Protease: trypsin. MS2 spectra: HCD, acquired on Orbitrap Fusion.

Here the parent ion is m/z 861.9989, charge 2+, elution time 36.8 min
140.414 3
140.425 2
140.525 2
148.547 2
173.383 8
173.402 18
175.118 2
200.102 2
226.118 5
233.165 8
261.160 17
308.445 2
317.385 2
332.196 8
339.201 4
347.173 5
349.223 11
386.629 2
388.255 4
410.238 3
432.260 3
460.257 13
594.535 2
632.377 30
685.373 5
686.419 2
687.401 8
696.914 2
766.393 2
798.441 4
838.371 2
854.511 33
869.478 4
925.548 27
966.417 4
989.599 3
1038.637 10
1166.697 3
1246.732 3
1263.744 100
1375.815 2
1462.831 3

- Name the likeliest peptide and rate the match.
  #1 IFAQPQIAPAQAVLQK 99%

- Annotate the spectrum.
  388.26 = y3; 686.42 = y6; 854.51 = y8; 925.55 = y9; 1038.64 = y10; 1166.70 = y11; 1263.74 = y12; 632.38 = y12++; 1462.83 = y14; 261.16 = b2; 332.20 = b3; 460.26 = b4; 685.37 = b6; 798.44 = b7; 869.48 = b8; 1246.73 = y12-NH3; 233.17 = a2; 432.26 = a4; 200.10 = AQ internal; 226.12 = QP internal; 339.20 = PQI internal; 347.17 = FAQ internal; 410.24 = PQIA internal

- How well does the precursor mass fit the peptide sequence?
  The error is +0.2 ppm relative to the theoretical m/z of 861.9987.

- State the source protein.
  Leucine-binding protein domain-containing protein (FEAC_09740, A0A0D8FYA6), residues 205 to 220.

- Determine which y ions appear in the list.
  y3, y6, y8, y9, y10, y11, y12 and y14.

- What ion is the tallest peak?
  m/z 1263.744, ion y12, the last 12 residues (PQIAPAQAVLQK), charge 1+.